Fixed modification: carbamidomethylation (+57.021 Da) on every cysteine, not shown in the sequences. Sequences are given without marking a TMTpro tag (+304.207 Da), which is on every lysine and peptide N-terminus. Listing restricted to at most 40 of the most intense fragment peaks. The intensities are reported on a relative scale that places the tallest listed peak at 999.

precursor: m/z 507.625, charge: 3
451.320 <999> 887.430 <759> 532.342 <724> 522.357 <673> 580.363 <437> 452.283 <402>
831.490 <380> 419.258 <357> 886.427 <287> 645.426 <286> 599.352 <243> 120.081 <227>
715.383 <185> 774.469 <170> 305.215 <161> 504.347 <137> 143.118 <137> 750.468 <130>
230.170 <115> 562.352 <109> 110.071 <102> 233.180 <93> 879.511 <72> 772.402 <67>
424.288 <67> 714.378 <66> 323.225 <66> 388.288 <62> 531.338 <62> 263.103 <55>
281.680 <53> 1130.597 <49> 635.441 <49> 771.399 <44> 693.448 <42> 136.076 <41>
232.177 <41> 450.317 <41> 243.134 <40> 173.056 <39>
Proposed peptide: FFDGDLAK
Chance of being right: 99%
Not ruled out: none close
Modified residues: only the fixed ones | Formula: C59[13C]14H111N11[15N]4O19 | Explained intensity: 43% | Bonds covered: 7 of 7 | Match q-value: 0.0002 | Neutral mass: 1519.853 Da | Order taken from the database: none
What each peak is:
451.320 <999> [y1] 887.430 <759> [?] 532.342 <724> [?] 522.357 <673> [y2] 580.363 <437> [?] 452.283 <402> [b1]
831.490 <380> [?] 419.258 <357> [?] 886.427 <287> [b5] 645.426 <286> [?] 599.352 <243> [b2] 120.081 <227> [imm F]
715.383 <185> [?] 774.469 <170> [?] 305.215 <161> [whole tag] 504.347 <137> [y2-H2O] 143.118 <137> [?] 750.468 <130> [y4]
230.170 <115> [?] 562.352 <109> [?] 110.071 <102> [?] 233.180 <93> [?] 879.511 <72> [?] 772.402 <67> [?]
424.288 <67> [a1] 714.378 <66> [b3] 323.225 <66> [?] 388.288 <62> [?] 531.338 <62> [?] 263.103 <55> [?]
281.680 <53> [?] 1130.597 <49> [?] 635.441 <49> [y3] 771.399 <44> [b4] 693.448 <42> [?] 136.076 <41> [?]
232.177 <41> [?] 450.317 <41> [?] 243.134 <40> [?] 173.056 <39> [?]

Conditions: The sample analysed here came from Rattus norvegicus. Sample details: material: hippocampus; time: aged (70 weeks old at start); tmt mix: ethanol gavage and water gavage rats; fraction: 7. Digestion protease: trypsin. Measurements were performed with Q Exactive HF as the instrument.